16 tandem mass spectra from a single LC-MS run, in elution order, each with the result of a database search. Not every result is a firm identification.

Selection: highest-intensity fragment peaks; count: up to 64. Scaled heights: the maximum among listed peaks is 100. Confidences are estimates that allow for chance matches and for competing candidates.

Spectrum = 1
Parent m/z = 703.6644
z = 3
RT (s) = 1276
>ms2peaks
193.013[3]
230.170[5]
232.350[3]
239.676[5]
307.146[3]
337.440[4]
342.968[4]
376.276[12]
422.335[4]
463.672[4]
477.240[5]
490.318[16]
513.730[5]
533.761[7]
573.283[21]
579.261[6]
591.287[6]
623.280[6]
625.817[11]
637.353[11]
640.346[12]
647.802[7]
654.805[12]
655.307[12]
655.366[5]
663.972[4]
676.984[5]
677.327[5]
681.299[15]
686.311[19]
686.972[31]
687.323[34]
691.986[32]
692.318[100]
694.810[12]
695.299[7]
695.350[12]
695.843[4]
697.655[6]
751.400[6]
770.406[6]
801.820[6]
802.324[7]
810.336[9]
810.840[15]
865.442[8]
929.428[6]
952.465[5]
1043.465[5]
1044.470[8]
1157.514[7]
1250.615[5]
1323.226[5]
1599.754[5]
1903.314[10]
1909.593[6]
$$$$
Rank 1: (tmt)-ENNNNNNNSNNM(ox)NK(tmt)
Posterior probability: 0.99
Elemental formula: C75[13C]8H135N27[15N]2O33S; Calculated mass: 2107.9707 Da; Explained intensity: 17%
Fragment ions:
ion	m/z
y2	490.318
y1	376.276
y3	637.353
y5	865.442
y7++	533.761
b8	1157.514
y9++	647.802
b6	929.428
precursor-H2O+++	697.655
y4	751.400
b7	1043.465
y6	952.465
intact tag	230.170

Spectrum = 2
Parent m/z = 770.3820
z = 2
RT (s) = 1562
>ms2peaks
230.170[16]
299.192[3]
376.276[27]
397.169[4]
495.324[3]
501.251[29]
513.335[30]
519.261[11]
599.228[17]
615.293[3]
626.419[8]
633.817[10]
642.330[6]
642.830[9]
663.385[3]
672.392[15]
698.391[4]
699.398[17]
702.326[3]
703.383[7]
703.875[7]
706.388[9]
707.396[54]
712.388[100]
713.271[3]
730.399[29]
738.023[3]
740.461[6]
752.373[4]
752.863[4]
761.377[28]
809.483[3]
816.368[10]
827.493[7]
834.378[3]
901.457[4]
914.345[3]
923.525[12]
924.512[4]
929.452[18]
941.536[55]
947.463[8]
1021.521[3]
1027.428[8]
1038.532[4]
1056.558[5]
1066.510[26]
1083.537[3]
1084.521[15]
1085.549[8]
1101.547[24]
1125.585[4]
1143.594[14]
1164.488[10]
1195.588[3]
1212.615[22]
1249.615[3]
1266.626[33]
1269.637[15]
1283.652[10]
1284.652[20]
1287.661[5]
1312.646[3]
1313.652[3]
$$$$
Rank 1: (tmt)-S(ph)SDNSNIHK(tmt)
Posterior probability: 0.98
Elemental formula: C55[13C]8H105N16[15N]2O24P; Calculated mass: 1538.7496 Da; Explained intensity: 42%
Fragment ions:
ion	m/z
y6	941.536
y2	513.335
b3-H3PO4	501.251
precursor-H2O++	761.377
y1	376.276
b8-H3PO4	1066.510
b7-H3PO4	929.452
b3	599.228
intact tag	230.170
y8	1143.594
y6-H2O	923.525
b8	1164.488
b6-H3PO4	816.368
b7	1027.428
y3	626.419
y5	827.493
y4	740.461
y7	1056.558
y8-H2O	1125.585
y6-NH3	924.512
b1	397.169
y2-H2O	495.324
b4-H3PO4	615.293
b5-H3PO4	702.326
y5-H2O	809.483
b6	914.345
b4	713.271

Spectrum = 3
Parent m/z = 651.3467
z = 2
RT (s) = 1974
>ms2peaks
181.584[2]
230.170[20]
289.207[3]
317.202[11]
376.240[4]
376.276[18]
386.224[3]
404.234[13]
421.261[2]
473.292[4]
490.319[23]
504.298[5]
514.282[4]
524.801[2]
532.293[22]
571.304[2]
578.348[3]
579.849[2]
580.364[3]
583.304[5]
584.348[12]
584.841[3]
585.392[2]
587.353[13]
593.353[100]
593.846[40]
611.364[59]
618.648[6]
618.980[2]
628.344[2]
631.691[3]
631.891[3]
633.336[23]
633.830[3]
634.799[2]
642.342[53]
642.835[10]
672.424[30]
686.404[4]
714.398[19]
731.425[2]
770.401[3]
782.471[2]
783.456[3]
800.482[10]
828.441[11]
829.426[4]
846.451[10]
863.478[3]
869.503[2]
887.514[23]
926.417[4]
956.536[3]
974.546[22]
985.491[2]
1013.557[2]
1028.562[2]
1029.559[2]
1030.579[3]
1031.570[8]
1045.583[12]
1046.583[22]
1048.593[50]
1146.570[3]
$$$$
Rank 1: (tmt)-SSQS(ph)INK(tmt)
Posterior probability: 0.99
Elemental formula: C46[13C]8H95N12[15N]2O20P; Calculated mass: 1300.6794 Da; Explained intensity: 40%
Fragment ions:
ion	m/z
precursor-H2O++	642.342
y4-H3PO4	672.424
y6-H3PO4	887.514
y2	490.319
b3	532.293
intact tag	230.170
b5-H3PO4	714.398
y1	376.276
b2	404.234
b6-H3PO4	828.441
b1	317.202
y5-H3PO4	800.482
precursor-NH3++	642.835
a3	504.298
b6	926.417
y2-NH3	473.292
a2	376.240
b3-H2O	514.282
y4	770.401
a1	289.207
b2-H2O	386.224
y6	985.491
y3-H2O	585.392

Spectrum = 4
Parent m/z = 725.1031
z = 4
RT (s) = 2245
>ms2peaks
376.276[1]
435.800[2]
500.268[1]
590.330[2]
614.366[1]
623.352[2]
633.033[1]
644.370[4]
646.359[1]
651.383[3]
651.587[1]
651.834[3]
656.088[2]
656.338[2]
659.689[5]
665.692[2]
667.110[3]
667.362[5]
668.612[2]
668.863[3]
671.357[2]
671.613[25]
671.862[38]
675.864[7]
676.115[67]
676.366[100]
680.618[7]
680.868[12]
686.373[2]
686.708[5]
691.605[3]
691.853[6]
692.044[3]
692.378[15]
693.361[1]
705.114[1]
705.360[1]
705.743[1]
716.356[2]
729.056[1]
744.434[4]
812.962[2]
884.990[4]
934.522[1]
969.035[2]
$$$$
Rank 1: (tmt)-NSS(ph)QHS(ph)VGSHSVSSQEHK(tmt)K(tmt)
Posterior probability: 0.45
Competing matches: (tmt)-NS(ph)SQHS(ph)VGSHSVSSQEHK(tmt)K(tmt), 0.40; something unlisted, 0.15
Too few site-determining ions to place the modification firmly.
Fragment ions under the best match:
ion	m/z
y9++	744.434
y12++	884.990
y7++	651.383
y13+++	623.352
y12+++	590.330
y3++	435.800
y14-H3PO4++	969.035
y10++	812.962
b3-H3PO4	500.268
y1	376.276
y13++	934.522

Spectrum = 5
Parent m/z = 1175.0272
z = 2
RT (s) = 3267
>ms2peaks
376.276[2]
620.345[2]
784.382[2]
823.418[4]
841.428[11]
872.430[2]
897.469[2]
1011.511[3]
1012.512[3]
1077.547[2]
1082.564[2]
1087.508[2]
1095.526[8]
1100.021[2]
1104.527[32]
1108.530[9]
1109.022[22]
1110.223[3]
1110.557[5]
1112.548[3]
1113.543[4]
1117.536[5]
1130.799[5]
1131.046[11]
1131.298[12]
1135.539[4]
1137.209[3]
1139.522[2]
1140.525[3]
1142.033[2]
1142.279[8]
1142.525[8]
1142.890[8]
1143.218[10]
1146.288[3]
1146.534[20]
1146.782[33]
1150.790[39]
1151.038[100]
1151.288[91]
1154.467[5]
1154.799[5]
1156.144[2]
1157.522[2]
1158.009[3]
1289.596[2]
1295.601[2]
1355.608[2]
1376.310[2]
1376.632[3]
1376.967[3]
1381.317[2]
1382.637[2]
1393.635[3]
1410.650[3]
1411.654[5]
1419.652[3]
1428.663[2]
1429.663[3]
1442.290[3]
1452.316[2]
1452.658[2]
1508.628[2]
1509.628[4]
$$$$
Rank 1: (tmt)-NYNYLNTS(ph)NDHSNLSQR
Posterior probability: 0.80
Competing matches: something unlisted, 0.20
Fragment ions:
ion	m/z
y7	841.428
b7-NH3	1095.526
b10-H3PO4 isotope	1411.654
y7-H2O	823.418
b10 isotope	1509.628
b10-H3PO4	1410.650
b6 isotope	1012.512
b6	1011.511
b5	897.469
b10	1508.628
y10-H3PO4	1139.522
b4	784.382

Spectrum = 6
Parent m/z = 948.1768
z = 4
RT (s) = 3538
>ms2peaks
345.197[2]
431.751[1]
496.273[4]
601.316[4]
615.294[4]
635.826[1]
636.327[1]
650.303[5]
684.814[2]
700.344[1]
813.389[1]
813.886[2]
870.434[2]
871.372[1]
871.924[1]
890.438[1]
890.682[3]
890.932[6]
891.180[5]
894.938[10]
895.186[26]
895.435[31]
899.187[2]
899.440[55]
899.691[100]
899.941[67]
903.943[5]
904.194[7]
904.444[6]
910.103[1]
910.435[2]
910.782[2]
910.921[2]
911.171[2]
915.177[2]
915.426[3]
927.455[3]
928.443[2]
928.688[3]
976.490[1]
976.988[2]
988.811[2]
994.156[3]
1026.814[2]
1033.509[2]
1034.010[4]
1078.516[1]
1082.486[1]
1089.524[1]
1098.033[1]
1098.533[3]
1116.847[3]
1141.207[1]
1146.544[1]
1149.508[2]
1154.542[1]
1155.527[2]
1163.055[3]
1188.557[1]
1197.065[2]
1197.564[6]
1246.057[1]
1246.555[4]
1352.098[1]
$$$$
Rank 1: (tmt)-DS(ph)NSNK(tmt)DS(ph)EENVNLNQYNDEERNSK(tmt)
Posterior probability: 0.60
Competing matches: (tmt)-DSNS(ph)NK(tmt)DS(ph)EENVNLNQYNDEERNSK(tmt), 0.30
Too few site-determining ions to place the modification firmly.
Fragment ions under the best match:
ion	m/z
y18-H3PO4++ isotope	1197.564
b7++	650.303
b7-H3PO4++	601.316
y15++ isotope	1034.010
b4-H3PO4	615.294
y6++	496.273
y16++ isotope	1098.533
y18-H3PO4++	1197.065
y14++ isotope	976.988
b1	345.197
y15++	1033.509
b8-H3PO4++	684.814
y14++	976.490
y18++	1246.057
y11++	813.389
y16++	1098.033
y5++	431.751

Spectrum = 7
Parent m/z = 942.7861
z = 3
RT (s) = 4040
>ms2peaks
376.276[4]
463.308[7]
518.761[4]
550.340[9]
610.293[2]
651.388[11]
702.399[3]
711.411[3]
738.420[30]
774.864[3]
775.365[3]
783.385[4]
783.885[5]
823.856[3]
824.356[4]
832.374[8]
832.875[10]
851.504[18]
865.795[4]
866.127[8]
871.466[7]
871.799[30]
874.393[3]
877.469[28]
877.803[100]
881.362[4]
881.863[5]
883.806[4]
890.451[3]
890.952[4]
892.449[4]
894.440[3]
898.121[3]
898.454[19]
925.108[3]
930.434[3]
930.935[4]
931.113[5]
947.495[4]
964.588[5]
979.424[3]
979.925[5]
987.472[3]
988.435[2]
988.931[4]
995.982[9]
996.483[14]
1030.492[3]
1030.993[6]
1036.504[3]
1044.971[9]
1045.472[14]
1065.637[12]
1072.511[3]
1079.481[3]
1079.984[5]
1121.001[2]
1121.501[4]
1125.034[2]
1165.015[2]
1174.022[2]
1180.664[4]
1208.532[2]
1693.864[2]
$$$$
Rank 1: (tmt)-RQQS(ph)NIS(ph)NSNQDTLLSTSSK(tmt)
Posterior probability: 0.85
Competing matches: (tmt)-RQQS(ph)NISNS(ph)NQDTLLSTSSK(tmt), 0.10
Too few site-determining ions to place the modification firmly.
Elemental formula: C103[13C]8H192N32[15N]2O47P2; Calculated mass: 2825.3363 Da; Explained intensity: 44%
Fragment ions under the best match:
ion	m/z
y5	738.420
y6	851.504
b15-H3PO4++ isotope	996.483
b15++ isotope	1045.472
y8	1065.637
y4	651.388
b12-H3PO4++ isotope	832.875
y3	550.340
b15++	1044.971
b15-H3PO4++	995.982
b12-H3PO4++	832.374
y2	463.308
b14-H2O++ isotope	979.925
y7	964.588
b12++ isotope	881.863
b16-H2O++ isotope	1079.984
y9	1180.664
b11++ isotope	824.356
b12++	881.362
b6++	518.761
y1	376.276
b14++ isotope	988.931
b11++	823.856
b4-H3PO4	711.411
b14-H2O++	979.424
b11-H3PO4++ isotope	775.365
b16-H2O++	1079.481
b11-H3PO4++	774.864
b18-NH3++	1174.022
b8-H3PO4++	610.293
b14++	988.435

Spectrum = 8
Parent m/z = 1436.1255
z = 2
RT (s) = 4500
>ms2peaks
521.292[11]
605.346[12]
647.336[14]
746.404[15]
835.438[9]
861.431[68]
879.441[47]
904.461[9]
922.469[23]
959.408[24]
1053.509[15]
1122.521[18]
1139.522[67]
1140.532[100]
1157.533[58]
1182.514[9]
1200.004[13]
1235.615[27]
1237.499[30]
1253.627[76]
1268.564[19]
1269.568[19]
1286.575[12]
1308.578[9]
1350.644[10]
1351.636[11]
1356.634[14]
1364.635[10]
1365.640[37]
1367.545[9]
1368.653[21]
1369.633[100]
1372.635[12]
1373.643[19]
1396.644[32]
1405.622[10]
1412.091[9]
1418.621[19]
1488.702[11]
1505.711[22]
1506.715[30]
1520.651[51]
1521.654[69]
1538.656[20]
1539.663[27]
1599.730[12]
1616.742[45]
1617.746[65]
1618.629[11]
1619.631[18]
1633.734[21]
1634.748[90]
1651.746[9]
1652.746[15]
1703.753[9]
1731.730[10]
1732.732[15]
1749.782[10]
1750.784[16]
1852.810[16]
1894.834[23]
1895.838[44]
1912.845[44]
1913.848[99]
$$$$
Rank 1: (tmt)-YQGS(ph)VDYDEHDISMSTENDK(tmt)
Posterior probability: 0.99
Elemental formula: C112[13C]8H182N27[15N]2O48PS; Calculated mass: 2870.2359 Da; Explained intensity: 69%
Fragment ions:
ion	m/z
y8	1140.532
y14 isotope	1913.848
y12	1634.748
y9	1253.627
b11-H3PO4 isotope	1521.654
b6-H3PO4	861.431
b8-H3PO4	1139.522
y12-H2O isotope	1617.746
b11-H3PO4	1520.651
y12-H2O	1616.742
y14	1912.845
y14-H2O isotope	1895.838
b8	1237.499
y11 isotope	1506.715
y9-H2O	1235.615
b6	959.408
y6	922.469
y14-H2O	1894.834
y11	1505.711
b12-H3PO4	1633.734
y10	1368.653
b9-H3PO4 isotope	1269.568
b9-H3PO4	1268.564
y8-H2O	1122.521
b11 isotope	1619.631
y13 isotope	1750.784
y7	1053.509
b5-H3PO4	746.404
b4-H3PO4	647.336
y3	605.346
b11	1618.629
b2	521.292
y10-NH3	1351.636
y10-H2O	1350.644
y13	1749.782
b10-H3PO4	1405.622
y5	835.438
y6-H2O	904.461

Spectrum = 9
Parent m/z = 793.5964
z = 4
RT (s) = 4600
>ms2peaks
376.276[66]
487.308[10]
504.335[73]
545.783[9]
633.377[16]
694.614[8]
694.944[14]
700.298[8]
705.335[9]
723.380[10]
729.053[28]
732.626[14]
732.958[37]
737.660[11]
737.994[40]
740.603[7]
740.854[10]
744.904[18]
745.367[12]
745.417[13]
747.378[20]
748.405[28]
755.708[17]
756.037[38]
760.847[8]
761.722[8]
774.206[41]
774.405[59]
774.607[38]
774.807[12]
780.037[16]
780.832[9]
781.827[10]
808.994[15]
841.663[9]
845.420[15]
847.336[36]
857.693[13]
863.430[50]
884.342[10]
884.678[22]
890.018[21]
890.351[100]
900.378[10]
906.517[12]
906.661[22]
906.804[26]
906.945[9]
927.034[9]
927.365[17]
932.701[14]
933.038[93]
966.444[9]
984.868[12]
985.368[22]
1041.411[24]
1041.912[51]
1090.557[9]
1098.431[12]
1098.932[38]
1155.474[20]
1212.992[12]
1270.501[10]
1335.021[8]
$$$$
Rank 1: (tmt)-HNYS(ph)NS(ph)NHYFNSNINLDDEQK(tmt)
Posterior probability: 0.55
Competing matches: (tmt)-HNY(ph)SNS(ph)NHYFNSNINLDDEQK(tmt), 0.15; (tmt)-HNY(ph)S(ph)NSNHYFNSNINLDDEQK(tmt), 0.05; something unlisted, 0.25
Too few site-determining ions to place the modification firmly.
Fragment ions under the best match:
ion	m/z
y2	504.335
y1	376.276
b14++ isotope	1041.912
y5	863.430
b15+++ isotope	732.958
y4	748.405
b14++	1041.411
b13++ isotope	985.368
b19+++	890.018
y3	633.377
y5-H2O	845.420
b15+++	732.626
b14+++ isotope	694.944
b20+++	932.701
b13++	984.868
b15++	1098.431
y2-NH3	487.308
y7	1090.557
y7++	545.783
b14+++	694.614

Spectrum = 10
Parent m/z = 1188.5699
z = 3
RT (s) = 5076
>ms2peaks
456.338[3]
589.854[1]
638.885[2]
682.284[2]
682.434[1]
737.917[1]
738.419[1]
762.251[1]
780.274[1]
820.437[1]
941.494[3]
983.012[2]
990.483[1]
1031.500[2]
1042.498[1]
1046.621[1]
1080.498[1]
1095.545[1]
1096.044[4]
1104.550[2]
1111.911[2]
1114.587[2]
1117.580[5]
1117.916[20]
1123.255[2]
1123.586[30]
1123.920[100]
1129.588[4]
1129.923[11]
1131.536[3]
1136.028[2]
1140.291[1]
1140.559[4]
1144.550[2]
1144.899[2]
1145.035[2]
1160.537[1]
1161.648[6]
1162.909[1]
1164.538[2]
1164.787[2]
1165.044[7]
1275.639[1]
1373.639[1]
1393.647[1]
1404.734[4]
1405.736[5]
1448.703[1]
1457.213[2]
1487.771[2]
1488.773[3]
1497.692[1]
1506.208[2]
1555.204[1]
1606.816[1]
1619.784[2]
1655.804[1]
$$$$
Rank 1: (tmt)-ILPEHNIDQDT(ph)NYEES(ph)VK(tmt)NENSK(tmt)
Posterior probability: 0.80
Competing matches: (tmt)-ILPEHNIDQDTNY(ph)EES(ph)VK(tmt)NENSK(tmt), 0.10; something unlisted, 0.10
Too few site-determining ions to place the modification firmly.
Fragment ions under the best match:
ion	m/z
b8	1161.648
b10 isotope	1405.736
b10	1404.734
b11-H3PO4 isotope	1488.773
b2	456.338
y13-H3PO4++	1031.500
b11-H3PO4	1487.771
y7++	638.885
y5	820.437
y9-H3PO4++ isotope	738.419
b7	1046.621
y9-H3PO4++	737.917
b4	682.434

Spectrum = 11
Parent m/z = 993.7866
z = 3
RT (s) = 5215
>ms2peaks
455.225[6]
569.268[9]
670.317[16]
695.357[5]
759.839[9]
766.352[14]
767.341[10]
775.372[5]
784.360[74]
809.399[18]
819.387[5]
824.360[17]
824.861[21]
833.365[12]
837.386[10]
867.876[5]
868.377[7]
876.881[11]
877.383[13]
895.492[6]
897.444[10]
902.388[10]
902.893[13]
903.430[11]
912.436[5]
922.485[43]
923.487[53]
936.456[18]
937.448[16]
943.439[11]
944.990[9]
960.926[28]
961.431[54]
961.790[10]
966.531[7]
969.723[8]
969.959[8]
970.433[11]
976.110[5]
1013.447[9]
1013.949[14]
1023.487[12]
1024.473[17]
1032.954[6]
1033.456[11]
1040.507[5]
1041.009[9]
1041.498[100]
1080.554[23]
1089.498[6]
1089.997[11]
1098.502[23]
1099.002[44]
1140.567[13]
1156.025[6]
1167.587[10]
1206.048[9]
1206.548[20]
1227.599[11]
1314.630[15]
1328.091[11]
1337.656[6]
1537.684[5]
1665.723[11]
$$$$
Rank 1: (tmt)-YNTSNLASSS(ph)TTESSVSGLNTNEAHV
Posterior probability: 0.60
Competing matches: (tmt)-YNTSNLASSST(ph)TESSVSGLNTNEAHV, 0.25; (tmt)-YNTSNLASSSTT(ph)ESSVSGLNTNEAHV, 0.10; (tmt)-YNTSNLASS(ph)STTESSVSGLNTNEAHV, 0.05
Too few site-determining ions to place the modification firmly.
Fragment ions under the best match:
ion	m/z
y10	1041.498
y7	784.360
b6	922.485
b8	1080.554
b5	809.399
y9-H2O	936.456
y10-NH3	1024.473
y9-NH3	937.448
y6	670.317
y13	1314.630
y7-H2O	766.352
y11	1140.567
y10-H2O	1023.487
y12	1227.599
b13	1665.723
y7-NH3	767.341
b9	1167.587
y8	897.444
y5	569.268
b11-H3PO4	1337.656
y4	455.225
b4	695.357

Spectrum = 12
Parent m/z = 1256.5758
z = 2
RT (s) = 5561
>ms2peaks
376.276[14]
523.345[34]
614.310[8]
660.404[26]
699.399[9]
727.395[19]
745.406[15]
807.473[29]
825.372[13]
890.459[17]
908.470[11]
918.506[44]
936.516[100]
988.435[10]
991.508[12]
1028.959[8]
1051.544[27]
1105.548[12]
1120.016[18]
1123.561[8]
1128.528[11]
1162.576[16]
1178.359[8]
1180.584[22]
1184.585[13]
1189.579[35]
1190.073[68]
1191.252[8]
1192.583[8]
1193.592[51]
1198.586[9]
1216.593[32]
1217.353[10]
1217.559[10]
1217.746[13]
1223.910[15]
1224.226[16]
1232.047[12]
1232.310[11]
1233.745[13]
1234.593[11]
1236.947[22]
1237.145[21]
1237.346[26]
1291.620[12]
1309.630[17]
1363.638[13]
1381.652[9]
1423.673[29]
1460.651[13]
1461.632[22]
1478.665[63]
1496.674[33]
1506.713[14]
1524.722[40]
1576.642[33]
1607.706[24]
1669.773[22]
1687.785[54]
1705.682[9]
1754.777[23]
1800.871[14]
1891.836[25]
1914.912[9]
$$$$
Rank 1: (tmt)-S(ph)SNNIYTNEEDEFHFK(tmt)
Posterior probability: 0.60
Competing matches: (tmt)-SS(ph)NNIYTNEEDEFHFK(tmt), 0.35
Too few site-determining ions to place the modification firmly.
Fragment ions under the best match:
ion	m/z
y5	936.516
b11-H3PO4	1478.665
y11	1687.785
y5-H2O	918.506
y10	1524.722
y2	523.345
b11	1576.642
y4	807.473
y9	1423.673
y6	1051.544
y3	660.404
b14-H3PO4	1891.836
b12-H3PO4	1607.706
b13-H3PO4	1754.777
y11-H2O	1669.773
y7	1180.584
b5-H3PO4	727.395
b6-H3PO4	890.459
y8	1309.630
y7-H2O	1162.576
y10-H2O	1506.713
y12	1800.871
y1	376.276
b5	825.372
b10-H3PO4	1363.638
b8-H3PO4	1105.548
y8-H2O	1291.620
b7-H3PO4	991.508
b9-H3PO4	1234.593
b6	988.435
b12	1705.682
y13	1914.912
b4-H3PO4	614.310

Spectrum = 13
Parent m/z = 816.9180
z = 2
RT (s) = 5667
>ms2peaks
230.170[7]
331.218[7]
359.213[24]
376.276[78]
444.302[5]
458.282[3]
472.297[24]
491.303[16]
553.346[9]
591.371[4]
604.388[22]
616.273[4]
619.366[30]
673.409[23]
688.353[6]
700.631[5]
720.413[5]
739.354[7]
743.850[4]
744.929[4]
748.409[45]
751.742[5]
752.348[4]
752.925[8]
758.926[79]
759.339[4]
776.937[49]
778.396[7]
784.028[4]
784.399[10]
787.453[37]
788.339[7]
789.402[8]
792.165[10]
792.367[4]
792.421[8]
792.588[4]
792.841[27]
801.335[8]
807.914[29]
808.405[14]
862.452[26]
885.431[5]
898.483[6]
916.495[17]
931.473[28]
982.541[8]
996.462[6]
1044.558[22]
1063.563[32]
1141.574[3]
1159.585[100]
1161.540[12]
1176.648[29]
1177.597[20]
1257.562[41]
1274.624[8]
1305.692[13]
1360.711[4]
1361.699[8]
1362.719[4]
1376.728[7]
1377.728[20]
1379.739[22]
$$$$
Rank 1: (tmt)-ELFENS(ph)IDK(tmt)
Posterior probability: 0.99
Elemental formula: C64[13C]8H116N13[15N]2O25P; Calculated mass: 1631.8213 Da; Explained intensity: 63%
Fragment ions:
ion	m/z
b8-H3PO4	1159.585
y1	376.276
b4	748.409
b8	1257.562
y5-H3PO4	787.453
y7-H3PO4	1063.563
b3	619.366
y8-H3PO4	1176.648
precursor-H2O++	807.914
b6-H3PO4	931.473
b5	862.452
b2	472.297
b1	359.213
y4-H3PO4	673.409
y3	604.388
b7-H3PO4	1044.558
y6-H3PO4	916.495
y2	491.303
precursor-NH3++	808.405
y7	1161.540
y8	1274.624
intact tag	230.170
a1	331.218
y6-H2O	996.462
y5	885.431
a2	444.302
a4	720.413
a3	591.371

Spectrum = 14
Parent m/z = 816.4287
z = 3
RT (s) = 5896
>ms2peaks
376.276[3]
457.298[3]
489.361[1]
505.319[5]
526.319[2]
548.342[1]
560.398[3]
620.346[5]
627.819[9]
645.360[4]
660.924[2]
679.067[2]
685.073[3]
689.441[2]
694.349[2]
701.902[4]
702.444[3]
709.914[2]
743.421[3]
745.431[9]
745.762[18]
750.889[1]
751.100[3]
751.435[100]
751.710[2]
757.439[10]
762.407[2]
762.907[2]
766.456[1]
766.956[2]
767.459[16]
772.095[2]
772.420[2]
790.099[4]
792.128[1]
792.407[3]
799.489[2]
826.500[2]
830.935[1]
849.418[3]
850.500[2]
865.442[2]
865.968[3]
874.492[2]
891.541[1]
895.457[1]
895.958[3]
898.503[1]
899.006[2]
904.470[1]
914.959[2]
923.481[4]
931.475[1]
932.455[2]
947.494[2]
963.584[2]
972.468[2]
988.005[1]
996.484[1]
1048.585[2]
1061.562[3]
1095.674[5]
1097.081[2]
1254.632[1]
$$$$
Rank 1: (ac)-AS(ph)DRDNK(tmt)VDGIVHEALK(tmt)
Posterior probability: 0.90
Elemental formula: C96[13C]8H174N27[15N]2O36P; Calculated mass: 2446.2623 Da; Explained intensity: 13%
Fragment ions:
ion	m/z
b9-H3PO4++	627.819
y8	1095.674
b14-H3PO4++ isotope	895.958
y3	560.398
y1	376.276
y5	826.500
b12-H3PO4++ isotope	762.907
y4	689.441
b12-H3PO4++	762.407
b14-H3PO4++	895.457
y8++	548.342
b9-H3PO4	1254.632
b13-H3PO4++	830.935
y2	489.361

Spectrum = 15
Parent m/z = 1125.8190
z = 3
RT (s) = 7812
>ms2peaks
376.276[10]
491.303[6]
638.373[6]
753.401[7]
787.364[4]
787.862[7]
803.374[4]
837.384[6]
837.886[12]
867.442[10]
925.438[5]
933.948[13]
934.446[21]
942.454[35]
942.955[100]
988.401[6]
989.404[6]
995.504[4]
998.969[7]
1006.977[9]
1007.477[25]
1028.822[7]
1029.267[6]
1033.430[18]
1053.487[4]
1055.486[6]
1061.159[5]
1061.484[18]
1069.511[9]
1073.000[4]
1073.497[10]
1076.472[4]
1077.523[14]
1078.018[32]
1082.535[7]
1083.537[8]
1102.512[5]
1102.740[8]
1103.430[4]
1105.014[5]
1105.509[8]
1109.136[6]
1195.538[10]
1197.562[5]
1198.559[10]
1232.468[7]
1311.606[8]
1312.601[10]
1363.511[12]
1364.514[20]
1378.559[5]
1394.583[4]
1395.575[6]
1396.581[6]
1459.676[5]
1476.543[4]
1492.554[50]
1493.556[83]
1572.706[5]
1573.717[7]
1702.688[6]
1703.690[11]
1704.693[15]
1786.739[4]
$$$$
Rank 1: (tmt)-SS(ph)QDNFDEMEPLTNFNDSQNDFDK(tmt)
Posterior probability: 0.65
Competing matches: (tmt)-S(ph)SQDNFDEMEPLTNFNDSQNDFDK(tmt), 0.35
Too few site-determining ions to place the modification firmly.
Fragment ions under the best match:
ion	m/z
b10 isotope	1493.556
b10	1492.554
y14++	942.454
y14-NH3++ isotope	934.446
b9 isotope	1364.514
b12 2nd isotope	1704.693
y14-NH3++	933.948
b9	1363.511
b12 isotope	1703.690
y1	376.276
y5	867.442
y9 isotope	1312.601
y15++	1006.977
y9	1311.606
y7 isotope	1083.537
y7	1082.535
b8	1232.468
y11 isotope	1573.717
y4	753.401
b10-H3PO4 2nd isotope	1396.581
y3	638.373
b10-H3PO4 isotope	1395.575
b6 isotope	989.404
y12++	837.384
b12	1702.688
b6	988.401
y2	491.303
y8	1197.562
y11	1572.706
b10-H3PO4	1394.583
y6	995.504
b7	1103.430

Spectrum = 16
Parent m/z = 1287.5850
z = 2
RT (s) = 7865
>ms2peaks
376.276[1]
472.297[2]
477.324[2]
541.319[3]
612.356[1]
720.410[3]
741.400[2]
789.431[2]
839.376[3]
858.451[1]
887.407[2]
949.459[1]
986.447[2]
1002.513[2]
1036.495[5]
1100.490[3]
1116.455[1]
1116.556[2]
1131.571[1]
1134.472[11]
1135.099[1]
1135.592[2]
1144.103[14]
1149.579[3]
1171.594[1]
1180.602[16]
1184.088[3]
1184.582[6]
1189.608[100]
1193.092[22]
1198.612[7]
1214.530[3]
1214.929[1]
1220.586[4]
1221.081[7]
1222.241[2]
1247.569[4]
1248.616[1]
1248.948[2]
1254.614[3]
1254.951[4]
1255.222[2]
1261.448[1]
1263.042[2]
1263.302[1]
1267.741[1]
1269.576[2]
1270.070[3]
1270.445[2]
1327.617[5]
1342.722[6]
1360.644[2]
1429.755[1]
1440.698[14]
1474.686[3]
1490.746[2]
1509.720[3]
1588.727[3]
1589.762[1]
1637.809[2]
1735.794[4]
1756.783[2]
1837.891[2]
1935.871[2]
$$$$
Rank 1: (tmt)-LES(ph)AEFNNIISC(cam)S(ph)NETK(tmt)
Posterior probability: 0.99
Elemental formula: C97[13C]8H172N24[15N]2O42P2S; Calculated mass: 2573.1527 Da; Explained intensity: 32%
Fragment ions:
ion	m/z
b10	1440.698
y7	1134.472
b10-H3PO4	1342.722
b9	1327.617
y7-H3PO4	1036.495
y12	1735.794
b3-H3PO4	541.319
b5	839.376
y8-H3PO4	1149.579
y4	720.410
b7	1100.490
y11	1588.727
b8	1214.530
y10	1474.686
b11-H2O	1509.720
b5-H3PO4	741.400
y14	1935.871
b6	986.447
y5-H3PO4	789.431
y2	477.324
y9	1360.644
b2	472.297
b7-H3PO4	1002.513
y12-H3PO4	1637.809
b13-H3PO4	1756.783
y14-H3PO4	1837.891
b8-H3PO4	1116.556
y11-H3PO4	1490.746
y5	887.407
b4-H3PO4	612.356
y1	376.276
y16++	1116.455
y6-H3PO4	949.459
b11-H3PO4	1429.755

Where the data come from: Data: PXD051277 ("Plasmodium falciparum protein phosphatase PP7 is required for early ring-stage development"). The sample was obtained from Plasmodium falciparum 3D7. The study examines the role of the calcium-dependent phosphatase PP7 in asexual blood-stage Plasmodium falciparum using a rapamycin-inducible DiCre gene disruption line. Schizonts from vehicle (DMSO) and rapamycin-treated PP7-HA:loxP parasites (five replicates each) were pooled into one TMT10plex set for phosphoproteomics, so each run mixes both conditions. Saponin-lysed schizont pellets, urea lysis, LysC/trypsin digestion, TMT10plex labelling and pooling, SMOAC (TiO2 then Fe-NTA) phosphopeptide enrichment, basic reversed-phase fractionation; Orbitrap Eclipse with HCD MS2 or SPS-MS3 acquisition. Sample conditions: strain: 3D7 DiCre PP7-HA:loxP; material: schizonts (saponin-lysed parasite pellet); medium: RPMI 1640 with Albumax II in human erythrocytes; extract: SMOAC phosphopeptide enrichment, basic reversed-phase fractionation; tmt channels: vehicle (DMSO) vs rapamycin-induced PP7 disruption, 5 each; fraction: fraction 4. Proteins were cut into peptides with trypsin. Recorded with CID fragmentation (instrument: Orbitrap Eclipse).